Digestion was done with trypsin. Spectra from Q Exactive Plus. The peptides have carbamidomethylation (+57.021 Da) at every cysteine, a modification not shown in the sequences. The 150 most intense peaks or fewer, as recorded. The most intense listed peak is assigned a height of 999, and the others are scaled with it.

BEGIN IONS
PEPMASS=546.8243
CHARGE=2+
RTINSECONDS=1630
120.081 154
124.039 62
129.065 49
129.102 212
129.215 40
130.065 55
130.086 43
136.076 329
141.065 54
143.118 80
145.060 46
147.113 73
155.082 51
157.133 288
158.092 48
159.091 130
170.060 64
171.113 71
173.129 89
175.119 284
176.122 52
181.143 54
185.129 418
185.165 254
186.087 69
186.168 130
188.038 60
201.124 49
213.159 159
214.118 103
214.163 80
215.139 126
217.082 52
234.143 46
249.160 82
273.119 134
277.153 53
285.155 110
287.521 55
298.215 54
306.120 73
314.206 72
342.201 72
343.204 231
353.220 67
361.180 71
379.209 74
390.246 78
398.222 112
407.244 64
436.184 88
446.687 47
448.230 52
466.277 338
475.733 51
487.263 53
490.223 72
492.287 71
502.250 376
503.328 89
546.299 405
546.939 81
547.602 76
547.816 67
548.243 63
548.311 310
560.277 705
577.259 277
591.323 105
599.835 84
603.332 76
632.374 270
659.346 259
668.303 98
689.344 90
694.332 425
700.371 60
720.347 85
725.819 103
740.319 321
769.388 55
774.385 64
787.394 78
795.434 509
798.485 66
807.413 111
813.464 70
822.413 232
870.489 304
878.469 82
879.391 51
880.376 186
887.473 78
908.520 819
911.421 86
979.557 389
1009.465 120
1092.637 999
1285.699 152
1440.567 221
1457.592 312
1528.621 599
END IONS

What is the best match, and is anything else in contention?
IALYELSKR (high)

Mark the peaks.
immonium Y 136.076; a2 157.133; y1-NH3 158.092; y1 175.119; y1 13C 176.122; b2 185.129; b3 298.215; y3 390.246; y6++ 398.222; y4 503.328; y5 632.374; y6 795.434; y7 908.520; y8 979.557; p 1092.637

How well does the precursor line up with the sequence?
The calculated m/z comes out at 546.8242, for an error of +0.1 ppm.

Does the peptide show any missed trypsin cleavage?
Missed after K8; count 1.